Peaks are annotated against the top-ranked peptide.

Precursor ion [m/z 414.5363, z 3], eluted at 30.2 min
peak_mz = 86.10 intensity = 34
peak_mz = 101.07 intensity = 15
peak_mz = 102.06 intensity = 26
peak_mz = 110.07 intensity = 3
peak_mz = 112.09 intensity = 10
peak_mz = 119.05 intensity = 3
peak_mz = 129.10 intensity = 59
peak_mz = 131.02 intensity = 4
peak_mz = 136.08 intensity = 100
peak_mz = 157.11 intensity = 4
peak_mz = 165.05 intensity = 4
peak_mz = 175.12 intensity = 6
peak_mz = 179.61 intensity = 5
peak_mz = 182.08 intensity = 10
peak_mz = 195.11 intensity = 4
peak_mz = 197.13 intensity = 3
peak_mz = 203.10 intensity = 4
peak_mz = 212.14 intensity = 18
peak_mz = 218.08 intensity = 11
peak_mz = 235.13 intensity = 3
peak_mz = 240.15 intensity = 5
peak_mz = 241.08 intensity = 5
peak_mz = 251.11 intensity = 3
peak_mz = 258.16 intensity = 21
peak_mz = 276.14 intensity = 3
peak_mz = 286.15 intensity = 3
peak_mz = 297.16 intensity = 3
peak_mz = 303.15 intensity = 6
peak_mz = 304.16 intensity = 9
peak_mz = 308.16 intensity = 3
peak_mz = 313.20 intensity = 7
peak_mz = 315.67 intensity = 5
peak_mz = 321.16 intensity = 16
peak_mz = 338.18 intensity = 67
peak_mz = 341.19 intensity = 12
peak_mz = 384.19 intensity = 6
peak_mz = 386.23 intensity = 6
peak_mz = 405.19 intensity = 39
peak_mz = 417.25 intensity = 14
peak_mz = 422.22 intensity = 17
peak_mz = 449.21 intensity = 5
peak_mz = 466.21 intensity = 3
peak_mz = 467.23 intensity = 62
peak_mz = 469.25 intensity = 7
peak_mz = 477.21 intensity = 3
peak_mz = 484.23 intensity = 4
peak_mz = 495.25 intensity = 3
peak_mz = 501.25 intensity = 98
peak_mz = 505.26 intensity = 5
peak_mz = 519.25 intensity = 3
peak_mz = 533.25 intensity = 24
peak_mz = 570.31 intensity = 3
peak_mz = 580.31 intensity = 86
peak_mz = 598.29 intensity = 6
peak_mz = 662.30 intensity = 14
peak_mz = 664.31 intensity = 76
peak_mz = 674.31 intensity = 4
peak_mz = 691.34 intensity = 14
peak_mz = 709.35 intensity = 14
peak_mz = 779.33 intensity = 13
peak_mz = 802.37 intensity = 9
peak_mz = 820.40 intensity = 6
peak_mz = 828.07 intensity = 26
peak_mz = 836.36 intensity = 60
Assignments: [(182.08, "y1+"), (338.18, "y2+"), (467.23, "y3+"), (580.31, "y4+"), (709.35, "y5+"), (258.16, "b2+"), (405.19, "b3+"), (203.10, "b3++"), (533.25, "b4+"), (662.30, "b5+"), (321.16, "y2-NH3+"), (449.21, "y3-H2O+"), (691.34, "y5-H2O+"), (240.15, "b2-H2O+"), (341.19, "b3-CH4SO+"), (469.25, "b4-CH4SO+"), (505.26, "a4+"), (286.15, "internal ER"), (86.10, "L/I immonium"), (101.07, "Q immonium"), (102.06, "E immonium"), (112.09, "R-NH3 immonium"), (136.08, "Y immonium")]
Putative peptide: RTM[Oxidation]QEIERY, 99%
PTMs: oxidation on M3
Monoisotopic mass: 1240.5870 Da
Mass error: +0.0 ppm
Matched intensity: 53%
Protein's organism: Homo sapiens
Neutral mass: 1240.587 Da
Order not fixed by the main ion series: R1-T2
Probable co-eluting peptide: KM[Oxidation]KGDYYRY (3+, m/z 413.87): b2+ 276.14, y3+ 501.25, y4+ 664.31, y5+ 779.33, y6+ 836.36

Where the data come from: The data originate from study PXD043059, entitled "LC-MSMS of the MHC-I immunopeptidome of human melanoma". Source species: Homo sapiens. Experimental condition: extract: MHC class I immunoprecipitated peptides. Which protease was used? None; the peptides were measured undigested. The instrument used was orbitrap.